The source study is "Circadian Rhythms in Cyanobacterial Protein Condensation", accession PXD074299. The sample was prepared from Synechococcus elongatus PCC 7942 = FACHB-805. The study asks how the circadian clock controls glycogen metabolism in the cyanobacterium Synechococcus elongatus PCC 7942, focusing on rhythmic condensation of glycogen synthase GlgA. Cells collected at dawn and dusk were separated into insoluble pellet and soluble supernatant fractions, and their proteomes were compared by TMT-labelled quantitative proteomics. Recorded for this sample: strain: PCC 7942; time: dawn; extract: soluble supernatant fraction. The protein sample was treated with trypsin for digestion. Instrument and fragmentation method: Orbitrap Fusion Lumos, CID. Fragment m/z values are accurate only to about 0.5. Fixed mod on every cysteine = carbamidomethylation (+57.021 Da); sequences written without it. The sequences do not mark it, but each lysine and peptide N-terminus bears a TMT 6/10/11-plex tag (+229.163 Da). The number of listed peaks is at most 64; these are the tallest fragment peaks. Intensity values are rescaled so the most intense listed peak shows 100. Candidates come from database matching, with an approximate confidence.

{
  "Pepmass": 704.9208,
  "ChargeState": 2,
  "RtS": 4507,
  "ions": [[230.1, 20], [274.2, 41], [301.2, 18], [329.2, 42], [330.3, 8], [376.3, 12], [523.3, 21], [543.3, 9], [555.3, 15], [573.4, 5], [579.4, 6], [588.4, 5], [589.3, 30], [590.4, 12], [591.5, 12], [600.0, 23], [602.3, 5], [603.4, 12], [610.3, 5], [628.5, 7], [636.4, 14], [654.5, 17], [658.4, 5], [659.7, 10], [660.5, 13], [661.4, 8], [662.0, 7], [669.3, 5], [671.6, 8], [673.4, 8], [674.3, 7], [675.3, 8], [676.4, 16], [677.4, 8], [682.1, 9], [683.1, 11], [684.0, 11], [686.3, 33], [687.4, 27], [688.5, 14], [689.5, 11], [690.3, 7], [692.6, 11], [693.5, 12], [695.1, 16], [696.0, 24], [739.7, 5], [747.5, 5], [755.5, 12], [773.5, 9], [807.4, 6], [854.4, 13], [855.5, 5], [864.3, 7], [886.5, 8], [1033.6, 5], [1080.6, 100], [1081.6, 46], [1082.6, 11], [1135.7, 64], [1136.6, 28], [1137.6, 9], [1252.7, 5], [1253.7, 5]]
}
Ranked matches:
#1 VPEVPIVGDVR (0.99)
Modified residues: only the fixed ones; Precursor mass error: -1.3 ppm; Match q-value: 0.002; Precursor neutral mass: 1407.827 Da; Residues whose order the peaks leave open: P2-E3, I6-D9, V10-R11
Matched peaks: y2 (274.2), y6 (658.4), y7 (755.5), y8 (854.4), y10 (1080.6), b1 (329.2), b3 (555.3), b4 (654.5), b9 (1135.7), b4-H2O (636.4), a1 (301.2), prec-H2O 2+ (696.0), y8 isotope (855.5), y10 isotope (1081.6), b9 isotope (1136.6)